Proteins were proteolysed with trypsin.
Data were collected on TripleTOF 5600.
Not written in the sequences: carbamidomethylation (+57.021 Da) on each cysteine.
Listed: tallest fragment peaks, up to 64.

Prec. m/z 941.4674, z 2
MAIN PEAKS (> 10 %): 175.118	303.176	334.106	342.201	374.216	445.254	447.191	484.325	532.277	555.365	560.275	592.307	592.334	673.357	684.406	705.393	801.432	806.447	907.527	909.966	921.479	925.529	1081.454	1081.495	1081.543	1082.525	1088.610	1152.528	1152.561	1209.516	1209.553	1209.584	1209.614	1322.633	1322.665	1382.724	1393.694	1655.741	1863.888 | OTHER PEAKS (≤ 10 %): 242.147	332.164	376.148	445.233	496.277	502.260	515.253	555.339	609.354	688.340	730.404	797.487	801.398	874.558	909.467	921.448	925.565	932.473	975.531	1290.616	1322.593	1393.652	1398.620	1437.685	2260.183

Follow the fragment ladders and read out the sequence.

Precursor m/z 941.4674 at 2+ works out to 1880.920 Da neutral mass.

Beginning at water plus a proton (19.018), read the y ions from the C-terminus:
y1 175.118: +156.100 = R
y2 303.176: +128.058 = Q
y3 374.216: +71.040 = A
y4 445.254: +71.038 = A
y5 592.307: +147.053 = F
y6 705.393: +113.086 = L/I
y7 806.447: +101.054 = T
y8 921.479: +115.032 = D
y9 1081.495: +160.016 = C(+57.02)
y? 1209.553: +128.058 = a mass that would fit Q, or A + G
y? 1393.694: +184.141 = a mass that would fit A + L/I
y? 1655.741: +262.047 = a mass that would fit D + M(+15.99)
From the final y ion to the full peptide (MH+): 226.19 = maybe L/I + L/I

Take a proton (1.007) as the start and read the b series from the N-terminus:
b? 342.201: +341.194 = a stretch that the mass alone does not identify
b? 560.275: +218.074 = a mass that would fit A + M(+15.99), or M + S
b? 673.357: +113.082 = L/I
b? 801.432: +128.075 = a mass that would fit K, or Q, or A + G
b? 1290.616: +489.184 = a stretch that the mass alone does not identify
b? 1437.685: +147.069 = F

The complement of y 1655.741 lies 115.01 from b 342.201: D
The complement of y 1393.694 lies 147.04 from b 342.201: M(+15.99)
The complement of y 1393.694 lies 71.03 from b 560.275: A

From these steps alone: <226.19>DM[+15.9949]AL<128.075>CDTLFAAQR. Any L could be I.

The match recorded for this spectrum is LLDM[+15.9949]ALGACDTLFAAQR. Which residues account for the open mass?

- LL: calculated 226.168, observed 226.19
- GA: calculated 128.059, observed 128.075
The whole peptide comes to 1880.912 Da, against 1880.920 measured.

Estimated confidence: 90%
Identified fragments: y1 at 175.118 | internal ALG at 242.147 | y2 at 303.176 | internal M[+15.9949]AL at 332.164 | internal DM[+15.9949]A at 334.106 | b3 at 342.201 | y3 at 374.216 | internal LDM[+15.9949] at 376.148 | y4 at 445.254 | internal LDM[+15.9949]A at 447.191 | b5-CH4SO at 496.277 | a5 at 532.277 | b5 at 560.275 | y5 at 592.307 | b6-CH4SO at 609.354 | b6 at 673.357 | y13-H2O++ at 688.340 | y6 at 705.393 | b7 at 730.404 | b8 at 801.432 | y7 at 806.447 | p-CH4SO++ at 909.467 | p-CH4SO++ iso1 at 909.966 | y8 at 921.479 | p-H2O++ at 932.473 | y9 at 1081.495 | y10 at 1152.561 | y11 at 1209.553 | b12 at 1290.616 | y12 at 1322.665 | y13 at 1393.694 | b13 at 1437.685 | y15 at 1655.741